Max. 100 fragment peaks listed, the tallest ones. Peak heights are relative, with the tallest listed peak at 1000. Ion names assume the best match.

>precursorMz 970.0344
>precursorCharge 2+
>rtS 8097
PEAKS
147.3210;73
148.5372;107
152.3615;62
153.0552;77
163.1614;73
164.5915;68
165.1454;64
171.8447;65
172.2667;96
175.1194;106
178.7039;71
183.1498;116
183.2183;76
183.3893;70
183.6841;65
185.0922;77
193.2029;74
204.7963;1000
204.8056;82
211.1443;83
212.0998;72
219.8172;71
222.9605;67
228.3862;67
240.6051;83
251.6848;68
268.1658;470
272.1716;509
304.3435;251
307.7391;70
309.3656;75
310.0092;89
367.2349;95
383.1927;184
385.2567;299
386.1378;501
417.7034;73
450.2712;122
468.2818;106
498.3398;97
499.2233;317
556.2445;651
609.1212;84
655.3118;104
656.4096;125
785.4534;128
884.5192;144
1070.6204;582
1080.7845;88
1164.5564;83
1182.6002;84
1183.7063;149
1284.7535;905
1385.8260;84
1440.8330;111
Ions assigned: 175.1194 = y_1 | 272.1716 = y_2 | 385.2567 = y_3 | 498.3398 = y_4 | 656.4096 = y_6 | 785.4534 = y_7 | 884.5192 = y_8 | 1070.6204 = y_10 | 1183.7063 = y_11 | 1284.7535 = y_12 | 1440.8330 = y_14 | 386.1378 = b_3 | 499.2233 = b_4 | 556.2445 = b_5 | 655.3118 = b_6 | 183.1498 = int. PL-CO | 211.1443 = int. PL | 268.1658 = int. PLG | 367.2349 = int. PLGV | 383.1927 = int. DPLG | 468.2818 = int. PLGVT
Proposed peptide: [Acetyl]-MDPLGVTISVVEASLLPR, 99%
Elemental formula: C86H147N21O27S
Explained intensity: 61%
Cleavages seen: 13 of 17

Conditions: The digestion used trypsin. The mass spectrometer was Q Exactive.